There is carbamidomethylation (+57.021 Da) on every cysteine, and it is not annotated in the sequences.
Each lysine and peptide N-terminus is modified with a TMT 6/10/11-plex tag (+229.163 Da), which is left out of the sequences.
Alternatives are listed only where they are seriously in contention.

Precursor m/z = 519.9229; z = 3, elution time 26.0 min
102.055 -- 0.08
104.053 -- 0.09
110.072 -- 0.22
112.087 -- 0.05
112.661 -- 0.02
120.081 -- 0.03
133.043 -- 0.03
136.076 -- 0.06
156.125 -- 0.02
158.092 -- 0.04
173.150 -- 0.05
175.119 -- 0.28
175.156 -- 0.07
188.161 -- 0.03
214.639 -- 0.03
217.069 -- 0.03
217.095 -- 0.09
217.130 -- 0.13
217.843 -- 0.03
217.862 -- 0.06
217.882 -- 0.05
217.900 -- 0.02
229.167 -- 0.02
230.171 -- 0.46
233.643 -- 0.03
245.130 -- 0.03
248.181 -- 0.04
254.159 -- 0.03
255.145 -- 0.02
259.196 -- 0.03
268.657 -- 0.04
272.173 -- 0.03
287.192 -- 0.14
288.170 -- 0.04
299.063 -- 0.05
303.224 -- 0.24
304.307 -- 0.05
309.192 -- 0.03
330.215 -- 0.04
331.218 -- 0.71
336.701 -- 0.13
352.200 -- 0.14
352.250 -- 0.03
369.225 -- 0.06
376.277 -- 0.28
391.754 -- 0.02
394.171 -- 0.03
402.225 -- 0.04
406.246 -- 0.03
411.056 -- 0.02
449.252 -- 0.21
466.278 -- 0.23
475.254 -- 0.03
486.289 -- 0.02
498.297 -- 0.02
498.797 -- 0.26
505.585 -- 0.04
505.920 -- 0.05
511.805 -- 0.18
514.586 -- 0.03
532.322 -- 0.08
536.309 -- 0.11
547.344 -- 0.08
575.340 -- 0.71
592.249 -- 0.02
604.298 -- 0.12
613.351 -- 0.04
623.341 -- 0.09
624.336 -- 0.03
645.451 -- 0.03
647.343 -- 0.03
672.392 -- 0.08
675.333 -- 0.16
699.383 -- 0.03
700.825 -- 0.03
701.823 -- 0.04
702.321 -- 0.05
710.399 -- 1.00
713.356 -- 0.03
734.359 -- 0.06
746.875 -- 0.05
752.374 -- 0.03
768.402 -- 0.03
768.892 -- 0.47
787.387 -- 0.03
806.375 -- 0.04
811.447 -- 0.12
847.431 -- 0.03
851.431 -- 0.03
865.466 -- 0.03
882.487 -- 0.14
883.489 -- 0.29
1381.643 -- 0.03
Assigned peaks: intact tag = 230.171, y1+ = 376.277, b5+ = 675.333, b1+ = 287.192, b4+ = 604.298, y2+ = 536.309, y3+ = 623.341, imm(M) = 104.053, imm(E) = 102.055, y2++ = 268.657, b6+ = 806.375, y4+ = 752.374, b3+ = 475.254, imm(C(cam)) = 133.043, a5+ = 647.343, a1+ = 259.196
Putative peptide: GGMEAMESCK [90%]
Modified residues: only the fixed ones | Theoretical neutral mass: 1556.7403 Da | Error: +4.2 ppm | Bond coverage: 8 of 9 | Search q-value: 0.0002 | From protein: U6 small nuclear RNA (adenine-(43)-N(6))-methyltransferase (Mettl16, D3Z9M1) | Protein's organism: Rattus norvegicus | Measured neutral mass: 1556.747 Da | Stretches of unproven order: G2-M3

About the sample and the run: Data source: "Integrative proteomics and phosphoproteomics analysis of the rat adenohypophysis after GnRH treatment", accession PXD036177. The biological material was derived from Rattus norvegicus. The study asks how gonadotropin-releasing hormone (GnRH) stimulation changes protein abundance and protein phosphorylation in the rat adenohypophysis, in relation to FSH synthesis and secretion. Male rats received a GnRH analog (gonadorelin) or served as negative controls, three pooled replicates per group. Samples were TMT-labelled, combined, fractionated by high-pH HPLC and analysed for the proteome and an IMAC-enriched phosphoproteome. The sample: material: adenohypophysis; multiplexed conditions: negative control and GnRH (gonadorelin) treated. Digestion: trypsin. MS2 spectra: HCD, acquired on Q Exactive HF.